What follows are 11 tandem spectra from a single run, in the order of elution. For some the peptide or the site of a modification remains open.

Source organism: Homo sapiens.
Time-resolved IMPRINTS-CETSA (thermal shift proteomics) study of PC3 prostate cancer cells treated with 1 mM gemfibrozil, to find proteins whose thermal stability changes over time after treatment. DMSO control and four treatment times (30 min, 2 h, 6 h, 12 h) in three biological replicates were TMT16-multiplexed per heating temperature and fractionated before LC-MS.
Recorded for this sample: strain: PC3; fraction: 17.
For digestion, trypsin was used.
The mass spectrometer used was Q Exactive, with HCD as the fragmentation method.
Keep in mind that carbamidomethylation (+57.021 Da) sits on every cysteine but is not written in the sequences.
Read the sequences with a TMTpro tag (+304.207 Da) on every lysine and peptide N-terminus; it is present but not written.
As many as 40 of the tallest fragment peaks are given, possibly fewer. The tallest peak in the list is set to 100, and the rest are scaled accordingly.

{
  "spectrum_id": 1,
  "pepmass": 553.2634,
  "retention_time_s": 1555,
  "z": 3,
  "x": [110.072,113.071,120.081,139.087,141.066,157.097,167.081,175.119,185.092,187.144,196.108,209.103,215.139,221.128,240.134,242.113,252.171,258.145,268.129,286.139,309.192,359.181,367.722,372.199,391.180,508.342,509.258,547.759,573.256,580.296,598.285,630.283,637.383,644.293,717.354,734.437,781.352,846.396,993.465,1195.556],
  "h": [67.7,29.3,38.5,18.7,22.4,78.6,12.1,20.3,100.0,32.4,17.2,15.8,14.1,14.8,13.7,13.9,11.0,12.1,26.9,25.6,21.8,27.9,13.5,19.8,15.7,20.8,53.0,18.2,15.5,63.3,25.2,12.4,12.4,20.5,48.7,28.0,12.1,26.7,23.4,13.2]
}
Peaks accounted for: no assignments
Likeliest peptide: no confident match

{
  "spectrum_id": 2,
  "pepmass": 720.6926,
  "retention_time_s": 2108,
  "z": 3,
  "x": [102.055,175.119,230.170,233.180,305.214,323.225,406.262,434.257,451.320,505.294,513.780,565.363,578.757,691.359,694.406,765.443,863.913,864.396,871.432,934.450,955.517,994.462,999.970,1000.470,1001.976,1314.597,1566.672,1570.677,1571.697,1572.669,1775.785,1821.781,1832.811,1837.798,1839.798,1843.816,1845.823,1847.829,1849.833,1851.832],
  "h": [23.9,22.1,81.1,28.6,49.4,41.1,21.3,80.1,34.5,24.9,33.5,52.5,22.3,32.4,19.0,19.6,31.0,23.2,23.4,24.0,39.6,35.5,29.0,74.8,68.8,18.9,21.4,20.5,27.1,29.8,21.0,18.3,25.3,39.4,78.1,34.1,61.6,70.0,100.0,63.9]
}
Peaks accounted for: no assignments
Likeliest peptide: unidentified

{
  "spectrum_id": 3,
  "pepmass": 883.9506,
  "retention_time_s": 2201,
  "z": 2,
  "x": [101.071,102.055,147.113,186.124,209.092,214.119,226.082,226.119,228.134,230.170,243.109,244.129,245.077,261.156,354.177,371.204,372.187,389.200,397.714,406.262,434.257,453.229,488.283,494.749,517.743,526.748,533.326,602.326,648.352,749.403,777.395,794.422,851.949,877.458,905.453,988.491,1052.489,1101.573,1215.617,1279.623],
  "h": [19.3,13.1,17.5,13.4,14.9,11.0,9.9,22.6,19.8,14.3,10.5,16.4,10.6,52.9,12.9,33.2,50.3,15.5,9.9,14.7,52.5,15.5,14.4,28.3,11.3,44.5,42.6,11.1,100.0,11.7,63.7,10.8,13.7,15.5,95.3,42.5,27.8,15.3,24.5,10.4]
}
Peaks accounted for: no assignments
Likeliest peptide: no reliable match

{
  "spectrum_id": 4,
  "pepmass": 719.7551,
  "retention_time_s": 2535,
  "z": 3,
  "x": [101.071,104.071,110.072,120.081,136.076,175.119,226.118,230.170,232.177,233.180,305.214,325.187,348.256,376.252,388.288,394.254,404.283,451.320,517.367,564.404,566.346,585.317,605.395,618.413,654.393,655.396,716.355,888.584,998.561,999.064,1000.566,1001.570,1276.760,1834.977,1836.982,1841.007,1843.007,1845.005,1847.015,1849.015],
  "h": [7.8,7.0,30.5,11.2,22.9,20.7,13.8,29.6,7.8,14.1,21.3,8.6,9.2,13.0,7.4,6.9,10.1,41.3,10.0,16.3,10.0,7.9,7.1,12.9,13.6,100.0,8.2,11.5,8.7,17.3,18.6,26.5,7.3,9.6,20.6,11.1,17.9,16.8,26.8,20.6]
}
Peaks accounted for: no assignments
Likeliest peptide: none found

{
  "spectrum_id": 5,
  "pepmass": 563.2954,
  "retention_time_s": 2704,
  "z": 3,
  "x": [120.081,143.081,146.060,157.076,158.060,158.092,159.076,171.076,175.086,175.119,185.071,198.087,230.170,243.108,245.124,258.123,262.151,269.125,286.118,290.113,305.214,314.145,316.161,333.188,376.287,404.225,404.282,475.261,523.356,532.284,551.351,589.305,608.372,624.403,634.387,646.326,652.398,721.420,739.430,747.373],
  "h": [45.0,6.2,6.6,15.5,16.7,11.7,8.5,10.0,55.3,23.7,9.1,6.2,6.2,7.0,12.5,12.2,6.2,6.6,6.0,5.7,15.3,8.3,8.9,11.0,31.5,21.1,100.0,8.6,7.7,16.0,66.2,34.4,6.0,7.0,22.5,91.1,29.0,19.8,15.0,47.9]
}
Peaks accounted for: no assignments
Likeliest peptide: not identified

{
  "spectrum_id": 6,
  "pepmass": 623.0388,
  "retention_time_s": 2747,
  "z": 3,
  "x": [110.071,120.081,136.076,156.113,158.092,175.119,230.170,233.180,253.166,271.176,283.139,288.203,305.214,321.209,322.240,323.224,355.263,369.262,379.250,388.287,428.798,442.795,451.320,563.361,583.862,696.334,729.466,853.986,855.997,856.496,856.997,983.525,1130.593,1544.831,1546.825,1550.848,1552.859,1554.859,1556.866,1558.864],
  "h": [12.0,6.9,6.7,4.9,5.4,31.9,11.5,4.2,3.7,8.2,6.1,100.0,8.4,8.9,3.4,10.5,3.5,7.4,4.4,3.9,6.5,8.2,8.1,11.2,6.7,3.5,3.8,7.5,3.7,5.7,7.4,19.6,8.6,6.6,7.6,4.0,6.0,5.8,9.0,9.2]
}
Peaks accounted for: no assignments
Likeliest peptide: no reliable match

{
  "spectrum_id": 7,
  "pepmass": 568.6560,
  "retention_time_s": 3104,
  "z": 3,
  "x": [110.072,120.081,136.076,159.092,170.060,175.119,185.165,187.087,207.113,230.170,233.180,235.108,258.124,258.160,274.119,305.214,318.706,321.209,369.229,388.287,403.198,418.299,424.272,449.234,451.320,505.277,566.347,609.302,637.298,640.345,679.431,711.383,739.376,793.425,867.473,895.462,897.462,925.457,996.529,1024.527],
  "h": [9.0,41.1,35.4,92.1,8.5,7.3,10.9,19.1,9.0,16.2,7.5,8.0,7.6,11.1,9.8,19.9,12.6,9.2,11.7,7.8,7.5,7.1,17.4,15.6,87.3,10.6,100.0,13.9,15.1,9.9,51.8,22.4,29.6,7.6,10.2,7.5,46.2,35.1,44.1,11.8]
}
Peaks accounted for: no assignments
Likeliest peptide: not identified

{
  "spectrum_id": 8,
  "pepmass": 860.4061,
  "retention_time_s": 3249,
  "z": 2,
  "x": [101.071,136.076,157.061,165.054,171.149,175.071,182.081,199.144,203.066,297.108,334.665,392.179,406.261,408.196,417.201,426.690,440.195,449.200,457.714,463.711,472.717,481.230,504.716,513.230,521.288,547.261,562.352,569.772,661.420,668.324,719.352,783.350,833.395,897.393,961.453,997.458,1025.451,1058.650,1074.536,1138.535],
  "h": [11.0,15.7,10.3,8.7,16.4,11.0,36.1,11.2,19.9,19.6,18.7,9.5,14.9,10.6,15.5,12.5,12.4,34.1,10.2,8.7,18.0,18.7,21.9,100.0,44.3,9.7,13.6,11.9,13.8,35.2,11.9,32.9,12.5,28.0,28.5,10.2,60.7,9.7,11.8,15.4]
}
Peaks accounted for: no assignments
Likeliest peptide: unassigned

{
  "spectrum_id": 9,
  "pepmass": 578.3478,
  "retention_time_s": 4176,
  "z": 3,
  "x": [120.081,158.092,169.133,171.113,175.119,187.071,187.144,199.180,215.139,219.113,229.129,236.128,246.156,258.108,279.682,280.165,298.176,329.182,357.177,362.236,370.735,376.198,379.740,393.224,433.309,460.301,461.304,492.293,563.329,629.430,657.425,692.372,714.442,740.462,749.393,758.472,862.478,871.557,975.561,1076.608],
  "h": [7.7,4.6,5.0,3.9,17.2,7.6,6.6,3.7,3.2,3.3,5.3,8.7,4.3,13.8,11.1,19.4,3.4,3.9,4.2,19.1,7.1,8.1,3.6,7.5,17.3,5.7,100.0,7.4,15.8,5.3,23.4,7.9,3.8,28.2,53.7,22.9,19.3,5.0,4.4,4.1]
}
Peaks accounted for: no assignments
Likeliest peptide: unknown

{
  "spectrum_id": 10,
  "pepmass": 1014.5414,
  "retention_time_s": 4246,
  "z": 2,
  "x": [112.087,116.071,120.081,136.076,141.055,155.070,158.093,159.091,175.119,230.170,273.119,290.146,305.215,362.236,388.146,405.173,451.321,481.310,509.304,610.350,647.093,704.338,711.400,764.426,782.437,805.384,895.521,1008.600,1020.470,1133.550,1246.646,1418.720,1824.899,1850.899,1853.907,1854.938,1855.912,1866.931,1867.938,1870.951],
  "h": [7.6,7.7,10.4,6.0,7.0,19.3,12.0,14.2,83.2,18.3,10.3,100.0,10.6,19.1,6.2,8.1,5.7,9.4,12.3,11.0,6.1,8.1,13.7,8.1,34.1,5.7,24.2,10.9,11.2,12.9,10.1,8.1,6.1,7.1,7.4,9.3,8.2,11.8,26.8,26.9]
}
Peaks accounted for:
- imm R-NH3, 112.087
- imm F, 120.081
- y1-NH3, 158.093
- imm W, 159.091
- y1, 175.119
- y2-NH3, 273.119
- y2, 290.146
- intact tag, 305.215
- b1, 362.236
- y3-NH3, 388.146
- y3, 405.173
- a2, 481.310
- b2, 509.304
- b3, 610.350
- y5, 704.338
- b4, 711.400
- b5-H2O, 764.426
- b5, 782.437
- y6, 805.384
- b6, 895.521
- b7, 1008.600
- y8, 1020.470
- y9, 1133.550
- y10, 1246.646
- y12, 1418.720
Likeliest peptide: GFTTAILTNTWLDDR, 0.99
Matched intensity: 73%
Bond coverage: 12 of 14
Source protein: Bifunctional epoxide hydrolase 2 (EPHX2, P34913)

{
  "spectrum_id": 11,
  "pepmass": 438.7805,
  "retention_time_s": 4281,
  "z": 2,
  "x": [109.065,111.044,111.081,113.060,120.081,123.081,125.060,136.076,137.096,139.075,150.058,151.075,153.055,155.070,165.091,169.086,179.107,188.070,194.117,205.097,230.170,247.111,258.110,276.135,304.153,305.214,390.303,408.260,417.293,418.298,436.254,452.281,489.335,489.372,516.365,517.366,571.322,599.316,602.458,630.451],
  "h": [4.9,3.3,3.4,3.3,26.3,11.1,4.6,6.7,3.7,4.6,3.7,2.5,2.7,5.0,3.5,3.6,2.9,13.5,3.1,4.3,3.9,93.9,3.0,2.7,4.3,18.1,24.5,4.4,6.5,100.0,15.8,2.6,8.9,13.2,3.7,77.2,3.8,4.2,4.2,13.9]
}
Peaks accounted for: no assignments
Likeliest peptide: no confident match